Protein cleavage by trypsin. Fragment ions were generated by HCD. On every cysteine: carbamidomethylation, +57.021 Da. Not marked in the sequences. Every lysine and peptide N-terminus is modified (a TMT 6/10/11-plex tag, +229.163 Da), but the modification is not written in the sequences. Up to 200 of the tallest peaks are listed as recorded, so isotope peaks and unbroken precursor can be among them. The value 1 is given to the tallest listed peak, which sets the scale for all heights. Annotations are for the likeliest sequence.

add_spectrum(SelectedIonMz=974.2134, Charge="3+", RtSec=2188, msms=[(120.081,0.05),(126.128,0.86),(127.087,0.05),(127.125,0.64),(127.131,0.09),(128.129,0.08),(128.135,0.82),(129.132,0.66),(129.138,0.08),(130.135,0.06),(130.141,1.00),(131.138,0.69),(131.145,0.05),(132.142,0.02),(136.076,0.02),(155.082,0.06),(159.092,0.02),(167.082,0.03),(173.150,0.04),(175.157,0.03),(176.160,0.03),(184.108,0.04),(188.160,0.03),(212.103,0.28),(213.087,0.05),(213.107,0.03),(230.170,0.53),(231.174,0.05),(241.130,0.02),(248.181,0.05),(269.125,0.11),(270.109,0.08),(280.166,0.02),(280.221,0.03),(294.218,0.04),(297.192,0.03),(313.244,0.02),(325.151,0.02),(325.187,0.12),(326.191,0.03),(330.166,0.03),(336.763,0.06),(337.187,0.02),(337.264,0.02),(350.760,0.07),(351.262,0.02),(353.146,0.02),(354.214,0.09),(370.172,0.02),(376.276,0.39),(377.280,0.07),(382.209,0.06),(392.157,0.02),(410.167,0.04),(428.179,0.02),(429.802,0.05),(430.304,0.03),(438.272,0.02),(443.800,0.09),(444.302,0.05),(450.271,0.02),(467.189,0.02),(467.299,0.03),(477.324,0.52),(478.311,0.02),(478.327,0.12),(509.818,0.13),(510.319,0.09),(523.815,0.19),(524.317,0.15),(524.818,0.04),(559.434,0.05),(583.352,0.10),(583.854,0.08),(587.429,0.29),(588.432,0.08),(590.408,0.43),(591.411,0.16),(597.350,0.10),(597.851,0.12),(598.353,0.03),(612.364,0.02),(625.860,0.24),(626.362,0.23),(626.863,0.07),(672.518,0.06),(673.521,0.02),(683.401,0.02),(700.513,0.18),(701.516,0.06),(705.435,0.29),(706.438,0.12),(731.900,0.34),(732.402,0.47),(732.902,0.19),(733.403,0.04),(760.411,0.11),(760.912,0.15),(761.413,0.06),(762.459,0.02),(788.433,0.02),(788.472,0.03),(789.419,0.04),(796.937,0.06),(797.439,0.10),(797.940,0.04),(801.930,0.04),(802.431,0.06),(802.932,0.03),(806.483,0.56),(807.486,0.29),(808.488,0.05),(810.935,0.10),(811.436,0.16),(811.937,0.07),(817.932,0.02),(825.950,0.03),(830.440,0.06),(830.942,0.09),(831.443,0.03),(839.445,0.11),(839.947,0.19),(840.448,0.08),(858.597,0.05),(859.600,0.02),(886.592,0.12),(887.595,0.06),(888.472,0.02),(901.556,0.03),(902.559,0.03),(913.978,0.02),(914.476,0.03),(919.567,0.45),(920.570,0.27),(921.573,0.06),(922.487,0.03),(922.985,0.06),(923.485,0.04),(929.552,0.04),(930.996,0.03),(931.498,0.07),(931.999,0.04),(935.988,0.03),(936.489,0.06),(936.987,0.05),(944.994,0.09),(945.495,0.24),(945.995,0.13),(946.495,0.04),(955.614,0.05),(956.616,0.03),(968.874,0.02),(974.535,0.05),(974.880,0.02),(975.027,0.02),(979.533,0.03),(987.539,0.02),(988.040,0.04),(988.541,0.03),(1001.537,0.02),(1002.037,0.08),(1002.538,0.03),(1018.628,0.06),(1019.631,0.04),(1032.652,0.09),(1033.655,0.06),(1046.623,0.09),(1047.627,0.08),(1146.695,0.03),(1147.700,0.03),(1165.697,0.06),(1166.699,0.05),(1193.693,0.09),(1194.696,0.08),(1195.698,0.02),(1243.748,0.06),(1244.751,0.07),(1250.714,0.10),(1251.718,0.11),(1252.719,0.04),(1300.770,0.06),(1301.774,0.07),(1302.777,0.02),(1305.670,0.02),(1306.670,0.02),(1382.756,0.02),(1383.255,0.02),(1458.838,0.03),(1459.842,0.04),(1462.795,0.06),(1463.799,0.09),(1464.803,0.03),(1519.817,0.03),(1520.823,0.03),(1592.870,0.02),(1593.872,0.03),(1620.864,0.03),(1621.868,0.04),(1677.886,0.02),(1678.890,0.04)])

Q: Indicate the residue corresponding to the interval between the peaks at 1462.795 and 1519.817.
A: The residue matching the gap of 57.022 is glycine (G), residue mass 57.021.

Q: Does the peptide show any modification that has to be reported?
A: Negative.

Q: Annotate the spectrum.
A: y1 (376.28), y2 (477.32), y3 (590.41), y4 (705.44), y5 (806.48), y6 (919.57), y7 (1032.65), y8 (1146.70), y9 (1243.75), y10 (1300.77), y12 (1458.84), b1 (587.43), b1(2+) (294.22), b2 (700.51), b2(2+) (350.76), b3 (886.59), b3(2+) (443.80), b4 (1046.62), b4(2+) (523.82), b5 (1193.69), b5(2+) (597.35), b6 (1250.71), b6(2+) (625.86), b8 (1462.80), b8(2+) (731.90), b9 (1519.82), b9(2+) (760.41), b10 (1620.86), b10(2+) (810.94), b11 (1677.89), b11(2+) (839.45), b13(2+) (944.99), b14(2+) (1001.54), y5-H2O (788.47), y6-H2O (901.56), b10-H2O(2+) (801.93), b11-H2O(2+) (830.44), b13-H2O(2+) (935.99), b13-NH3(2+) (936.49), a1 (559.43), a2 (672.52), a3 (858.60), a4 (1018.63), a5 (1165.70), a10 (1592.87), int. GP-CO (127.09), int. GP (155.08), int. PN-CO (184.11), int. PN (212.10), int. PD (213.09), int. GPN (269.13), int. GPD (270.11), int. PNI (325.19), int. LTD (330.17), int. TGPN (370.17), int. GPNI (382.21), int. PDGTG (428.18), int. PNIL (438.27), imm. F (120.08), imm. W (159.09), tag ion (230.17), reporter (126.13), reporter (127.13), reporter (127.13), reporter (128.13), reporter (128.14), reporter (129.13), reporter (129.14), reporter (130.14), reporter (130.14), reporter (131.14), reporter (131.15), reporter iso1 (132.14), int. PN iso1 (213.11), tag ion iso1 (231.17), int. PNI iso1 (326.19), b2(2+) iso1 (351.26), y1 iso1 (377.28), b3(2+) iso1 (444.30), y2 iso1 (478.33), b4(2+) iso1 (524.32), b4(2+) iso2 (524.82), b1 iso1 (588.43), y3 iso1 (591.41), b5(2+) iso1 (597.85), b5(2+) iso2 (598.35), b6(2+) iso1 (626.36), b6(2+) iso2 (626.86), a2 iso1 (673.52), b2 iso1 (701.52), y4 iso1 (706.44), b8(2+) iso1 (732.40), b8(2+) iso2 (732.90), b8(2+) iso3 (733.40), b9(2+) iso1 (760.91), b9(2+) iso2 (761.41), b10-H2O(2+) iso1 (802.43), b10-H2O(2+) iso2 (802.93), y5 iso1 (807.49), y5 iso2 (808.49), b10(2+) iso1 (811.44), b10(2+) iso2 (811.94), b11-H2O(2+) iso1 (830.94), b11-H2O(2+) iso2 (831.44), b11(2+) iso1 (839.95), b11(2+) iso2 (840.45), a3 iso1 (859.60), b3 iso1 (887.60), y6-H2O iso1 (902.56), y6 iso1 (920.57), y6 iso2 (921.57), b13-NH3(2+) iso1 (936.99), a4 iso1 (1019.63), y7 iso1 (1033.66), b4 iso1 (1047.63), y8 iso1 (1147.70), a5 iso1 (1166.70), b5 iso1 (1194.70), b5 iso2 (1195.70), y9 iso1 (1244.75), b6 iso1 (1251.72), b6 iso2 (1252.72), y10 iso1 (1301.77), y10 iso2 (1302.78), y12 iso1 (1459.84), b8 iso1 (1463.80), b8 iso2 (1464.80), b9 iso1 (1520.82), a10 iso1 (1593.87), b10 iso1 (1621.87), b11 iso1 (1678.89)

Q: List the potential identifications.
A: {"KIWCFGPDGTGPNILTDITK": 0.99}

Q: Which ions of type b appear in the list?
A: b1, b2, b3, b4, b5, b6, b8, b9, b10, b11, b13 and b14.

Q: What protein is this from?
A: Elongation factor 2 (EEF2, P13639), residues 648 to 667.

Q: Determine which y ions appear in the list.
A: y1, y2, y3, y4, y5, y6, y7, y8, y9, y10 and y12.

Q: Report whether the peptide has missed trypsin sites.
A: Missed cleavages: 1; C-terminal to K1.